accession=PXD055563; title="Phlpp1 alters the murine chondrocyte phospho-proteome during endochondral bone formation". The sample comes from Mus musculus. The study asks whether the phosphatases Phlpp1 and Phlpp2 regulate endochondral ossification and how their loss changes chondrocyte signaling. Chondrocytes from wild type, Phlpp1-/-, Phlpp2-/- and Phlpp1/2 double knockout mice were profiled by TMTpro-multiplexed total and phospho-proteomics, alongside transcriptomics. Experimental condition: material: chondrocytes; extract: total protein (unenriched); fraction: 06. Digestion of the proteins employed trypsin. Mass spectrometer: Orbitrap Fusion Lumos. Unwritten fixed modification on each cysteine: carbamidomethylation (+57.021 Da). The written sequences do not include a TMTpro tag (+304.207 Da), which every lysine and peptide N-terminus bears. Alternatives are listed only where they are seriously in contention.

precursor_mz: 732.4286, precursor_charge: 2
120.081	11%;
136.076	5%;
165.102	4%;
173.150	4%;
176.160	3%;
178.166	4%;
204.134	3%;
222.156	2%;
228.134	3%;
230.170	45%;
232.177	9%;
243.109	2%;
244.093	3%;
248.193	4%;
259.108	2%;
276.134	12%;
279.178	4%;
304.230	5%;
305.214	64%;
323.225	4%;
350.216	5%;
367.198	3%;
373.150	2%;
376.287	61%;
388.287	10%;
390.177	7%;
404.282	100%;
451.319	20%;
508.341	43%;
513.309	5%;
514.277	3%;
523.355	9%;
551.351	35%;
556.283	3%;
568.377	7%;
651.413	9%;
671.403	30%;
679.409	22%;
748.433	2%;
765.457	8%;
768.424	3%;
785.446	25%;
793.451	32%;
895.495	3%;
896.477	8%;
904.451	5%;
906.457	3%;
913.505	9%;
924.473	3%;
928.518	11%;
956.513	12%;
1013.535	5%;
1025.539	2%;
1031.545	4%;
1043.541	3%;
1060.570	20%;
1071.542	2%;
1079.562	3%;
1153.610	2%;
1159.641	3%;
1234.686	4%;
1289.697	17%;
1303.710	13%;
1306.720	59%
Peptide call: VFQNYGK
ID confidence: very high
PTMs: only the fixed ones; Molecular formula: C56[13C]14H108N12[15N]4O17; Calculated monoisotopic mass: 1462.8429 Da; Mass error: -0.2 ppm; Cleavages seen: 6 of 6; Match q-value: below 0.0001; Observed mass: 1462.843 Da
Matched peaks: {"404.282": "b1", "305.214": "tag ion", "376.287": "a1", "508.341": "y2", "551.351": "b2", "793.451": "b4", "671.403": "y3", "785.446": "y4", "679.409": "b3", "451.319": "y1", "1060.570": "y6", "276.134": "int(FQ)", "956.513": "b5", "928.518": "a5", "120.081": "F immonium", "913.505": "y5", "523.355": "a2", "651.413": "a3", "896.477": "y5-NH3", "765.457": "a4", "390.177": "int(FQN)", "136.076": "Y immonium", "1013.535": "b6", "768.424": "y4-NH3", "1043.541": "y6-NH3", "243.109": "int(QN)"}